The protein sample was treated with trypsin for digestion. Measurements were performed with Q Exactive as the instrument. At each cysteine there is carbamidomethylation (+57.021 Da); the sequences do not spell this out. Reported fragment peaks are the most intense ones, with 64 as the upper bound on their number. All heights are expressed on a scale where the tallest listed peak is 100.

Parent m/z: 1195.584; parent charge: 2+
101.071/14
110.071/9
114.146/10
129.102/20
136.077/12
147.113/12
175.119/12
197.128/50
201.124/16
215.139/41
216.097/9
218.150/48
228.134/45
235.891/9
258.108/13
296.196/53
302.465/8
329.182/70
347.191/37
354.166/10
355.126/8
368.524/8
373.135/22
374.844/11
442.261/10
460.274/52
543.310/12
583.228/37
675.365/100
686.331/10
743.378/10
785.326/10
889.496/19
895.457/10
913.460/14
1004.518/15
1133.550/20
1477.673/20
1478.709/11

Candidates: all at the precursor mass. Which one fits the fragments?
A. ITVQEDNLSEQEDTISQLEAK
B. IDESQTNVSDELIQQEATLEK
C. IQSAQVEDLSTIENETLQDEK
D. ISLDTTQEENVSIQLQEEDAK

(A)

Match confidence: secure
Marked peaks: 101.071 Q immonium, 129.102 y1-18, 147.113 y1, 197.128 b2-18, 201.124 y2-17, 215.139 b2, 216.097 int SQ, 218.150 y2, 228.134 int VQ, 258.108 int QE, 296.196 b3-18, 329.182 y3-18, 347.191 y3, 355.126 int QED-18, 373.135 int QED, 442.261 b4, 460.274 y4, 675.365 y6, 686.331 b6, 889.496 y8, 895.457 b8-18, 913.460 b8, 1004.518 y9, 1133.550 y10, 1477.673 y13